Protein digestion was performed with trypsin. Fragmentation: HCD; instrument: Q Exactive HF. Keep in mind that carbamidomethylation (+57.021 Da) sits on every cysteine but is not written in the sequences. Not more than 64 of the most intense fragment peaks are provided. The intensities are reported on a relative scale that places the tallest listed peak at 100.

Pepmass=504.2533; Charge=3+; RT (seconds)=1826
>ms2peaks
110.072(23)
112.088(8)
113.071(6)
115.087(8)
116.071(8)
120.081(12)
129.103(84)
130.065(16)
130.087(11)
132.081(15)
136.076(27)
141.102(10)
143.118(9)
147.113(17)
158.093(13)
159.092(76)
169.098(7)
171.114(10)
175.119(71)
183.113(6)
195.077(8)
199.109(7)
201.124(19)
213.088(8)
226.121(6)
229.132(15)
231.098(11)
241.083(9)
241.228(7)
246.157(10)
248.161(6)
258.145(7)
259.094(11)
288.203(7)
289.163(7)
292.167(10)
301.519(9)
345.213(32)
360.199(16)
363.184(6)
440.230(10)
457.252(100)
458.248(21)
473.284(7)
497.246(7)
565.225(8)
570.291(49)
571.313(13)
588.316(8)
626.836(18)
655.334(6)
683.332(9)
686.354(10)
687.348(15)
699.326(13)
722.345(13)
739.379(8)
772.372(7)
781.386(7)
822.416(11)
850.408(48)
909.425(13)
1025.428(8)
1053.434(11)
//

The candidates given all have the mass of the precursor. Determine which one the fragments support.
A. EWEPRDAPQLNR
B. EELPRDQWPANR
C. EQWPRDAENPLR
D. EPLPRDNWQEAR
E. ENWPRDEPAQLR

Selected: B, EELPRDQWPANR.

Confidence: secure, 99%
Peak assignments: imm. R-NH3 = 112.088, internal PA-CO = 141.102, y1-NH3+ = 158.093, imm. W = 159.092, internal PA = 169.098, y1+ = 175.119, y4++ = 229.132, a2+ = 231.098, b2-H2O+ = 241.083, b2+ = 259.094, y2+ = 289.163, y3+ = 360.199, y4-NH3+ = 440.230, y4+ = 457.252, internal PRDQ = 497.246, y9++ = 570.291, y10++ = 626.836, internal PRDQW = 683.332, b6-H2O+ = 722.345, b7-H2O+ = 850.408